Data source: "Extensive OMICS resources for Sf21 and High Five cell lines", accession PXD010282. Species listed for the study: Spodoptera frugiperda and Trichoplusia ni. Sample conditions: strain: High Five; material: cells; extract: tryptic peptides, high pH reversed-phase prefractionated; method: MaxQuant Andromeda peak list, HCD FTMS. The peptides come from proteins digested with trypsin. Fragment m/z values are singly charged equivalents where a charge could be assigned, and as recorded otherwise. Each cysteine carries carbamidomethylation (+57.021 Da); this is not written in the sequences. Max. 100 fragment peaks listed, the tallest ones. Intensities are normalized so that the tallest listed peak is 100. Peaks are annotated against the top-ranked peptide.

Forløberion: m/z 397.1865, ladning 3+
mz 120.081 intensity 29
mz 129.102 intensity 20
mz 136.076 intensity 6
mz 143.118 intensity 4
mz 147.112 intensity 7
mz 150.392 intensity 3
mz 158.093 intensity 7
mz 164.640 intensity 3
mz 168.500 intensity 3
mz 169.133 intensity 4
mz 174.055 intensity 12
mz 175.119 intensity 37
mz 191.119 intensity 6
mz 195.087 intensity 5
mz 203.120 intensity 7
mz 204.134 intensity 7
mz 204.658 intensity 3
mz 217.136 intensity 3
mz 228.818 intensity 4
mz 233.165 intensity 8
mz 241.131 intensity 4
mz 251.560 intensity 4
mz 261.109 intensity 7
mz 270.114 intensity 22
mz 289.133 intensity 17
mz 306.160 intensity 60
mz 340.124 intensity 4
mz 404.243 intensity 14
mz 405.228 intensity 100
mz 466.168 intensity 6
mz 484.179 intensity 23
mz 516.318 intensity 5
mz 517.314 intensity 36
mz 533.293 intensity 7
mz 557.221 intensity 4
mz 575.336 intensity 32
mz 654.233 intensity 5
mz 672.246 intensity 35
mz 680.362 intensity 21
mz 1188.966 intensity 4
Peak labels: 175.12 [y1], 306.16 [y2], 405.23 [y3], 203.12 [y3^2], 575.34 [y5], 340.12 [b3], 484.18 [b5], 672.25 [b7], 158.09 [y1-NH3], 289.13 [y2-NH3], 466.17 [b5-H2O], 654.23 [b7-H2O], 195.09 [int HG]
Shortlist:
- DSHGSMGLVMR - 99%
Chemical formula: C47H80N16O16S2
Monoisotopic mass: 1188.5380 Da
Precursor error: -0.2 ppm
Bond coverage: 7 of 10
Protein match: Regulator of chromosome condensation-like (LOC113505125, A0A7E5WT37)
Stretches of unproven order: D1-H3, G4-S5